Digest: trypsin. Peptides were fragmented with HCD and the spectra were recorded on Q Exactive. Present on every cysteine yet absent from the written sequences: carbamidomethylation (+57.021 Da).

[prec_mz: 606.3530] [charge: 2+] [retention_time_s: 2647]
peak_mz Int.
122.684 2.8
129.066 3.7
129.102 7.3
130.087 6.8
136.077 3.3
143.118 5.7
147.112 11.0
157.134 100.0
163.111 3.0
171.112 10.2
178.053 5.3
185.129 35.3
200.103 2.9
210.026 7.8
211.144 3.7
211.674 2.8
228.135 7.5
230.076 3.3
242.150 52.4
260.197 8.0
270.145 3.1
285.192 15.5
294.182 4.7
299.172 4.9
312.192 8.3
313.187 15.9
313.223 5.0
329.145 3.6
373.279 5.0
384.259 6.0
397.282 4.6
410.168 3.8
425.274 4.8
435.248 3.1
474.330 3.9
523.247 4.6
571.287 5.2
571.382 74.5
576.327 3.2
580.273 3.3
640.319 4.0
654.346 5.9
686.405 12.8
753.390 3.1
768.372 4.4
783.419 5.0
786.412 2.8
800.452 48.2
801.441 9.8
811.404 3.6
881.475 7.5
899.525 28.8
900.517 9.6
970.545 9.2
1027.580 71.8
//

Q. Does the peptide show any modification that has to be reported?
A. Modifications to report: none.

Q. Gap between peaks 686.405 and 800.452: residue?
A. The match is asparagine (N): gap 114.047, residue mass 114.043.

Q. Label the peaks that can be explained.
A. 147.112 -> y1, 260.197 -> y2, 373.279 -> y3, 474.330 -> y4, 571.382 -> y5, 686.405 -> y6, 800.452 -> y7, 899.525 -> y8, 1027.580 -> y10, 185.129 -> b2, 242.150 -> b3, 313.187 -> b4, 129.102 -> y1-H2O, 130.087 -> y1-NH3, 783.419 -> y7-NH3, 157.134 -> a2, 285.192 -> a4, 129.066 -> internal GA, 143.118 -> internal LG-CO, 171.112 -> internal LG, 228.135 -> internal GAV, 230.076 -> internal ND, 294.182 -> internal PTL-H2O, 312.192 -> internal PTL, 329.145 -> internal VND, 425.274 -> internal PTLL

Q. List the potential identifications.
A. ALGAVNDPTLLK
Estimated probability: 99%